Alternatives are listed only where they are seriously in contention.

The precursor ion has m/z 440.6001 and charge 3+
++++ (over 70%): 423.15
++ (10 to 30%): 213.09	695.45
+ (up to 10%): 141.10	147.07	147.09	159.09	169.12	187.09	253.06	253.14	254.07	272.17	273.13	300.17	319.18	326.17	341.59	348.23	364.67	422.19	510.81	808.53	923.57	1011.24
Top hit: LWPDLPVRPVK
Match probability: 90%
Modifications: none
Precursor error: +1.8 ppm
Explained intensity: 17%
Cleavages seen: 3 of 10
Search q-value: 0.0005
From protein: glycine oxidase (thiO, I7F6N2)
Taxon: Mycolicibacterium smegmatis
Order not fixed by the main ion series: L1-W2, D4-L5, P6-K11
Ions assigned:
695.45: y6
348.23: y6^2+
923.57: y8 +DL
510.81: y9^2+ +P
300.17: b2 +LW
272.17: a2
159.09: Imm-W

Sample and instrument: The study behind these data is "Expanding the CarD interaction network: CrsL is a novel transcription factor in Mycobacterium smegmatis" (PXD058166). Source organism: Mycolicibacterium smegmatis. Anti-FLAG M2 resin immunoprecipitation from lysates, elution with 3x FLAG peptide, tryptic digestion; nanoLC on Acclaim PepMap100 50 cm column coupled to Orbitrap Fusion Lumos, label-free. The sample was digested using trypsin. Fragmentation was carried out by HCD, with Orbitrap Fusion Lumos as the instrument.